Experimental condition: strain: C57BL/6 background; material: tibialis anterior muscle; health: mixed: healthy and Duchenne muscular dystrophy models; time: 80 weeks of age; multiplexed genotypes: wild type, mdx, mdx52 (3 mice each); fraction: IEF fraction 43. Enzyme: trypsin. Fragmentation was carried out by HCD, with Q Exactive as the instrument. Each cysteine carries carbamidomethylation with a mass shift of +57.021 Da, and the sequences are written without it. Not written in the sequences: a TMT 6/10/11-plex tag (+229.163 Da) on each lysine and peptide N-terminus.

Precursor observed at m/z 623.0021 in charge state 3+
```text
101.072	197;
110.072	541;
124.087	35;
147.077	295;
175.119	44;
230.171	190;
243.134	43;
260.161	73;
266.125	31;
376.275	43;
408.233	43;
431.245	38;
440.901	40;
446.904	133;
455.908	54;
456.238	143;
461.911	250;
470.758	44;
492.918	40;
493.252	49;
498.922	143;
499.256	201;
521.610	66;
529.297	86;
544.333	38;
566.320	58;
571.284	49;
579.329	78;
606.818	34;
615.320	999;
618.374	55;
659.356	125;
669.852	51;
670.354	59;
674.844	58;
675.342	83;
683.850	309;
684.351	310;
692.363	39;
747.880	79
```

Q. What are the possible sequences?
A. SNIDRLEGDHQLLQ
ID confidence: 99%

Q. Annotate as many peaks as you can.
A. {"imm. Q": 101.072, "imm. H": 110.072, "y1": 147.077, "cleaved tag": 230.171, "y2-NH3": 243.134, "y2": 260.161, "int(HQ)": 266.125, "b5++": 408.233, "b2": 431.245, "b7++": 529.297, "b3": 544.333, "b9++": 615.320, "b4": 659.356, "b10-H2O++": 674.844, "b10-NH3++": 675.342, "b10++": 683.850, "b10++ iso1": 684.351, "b11++": 747.880}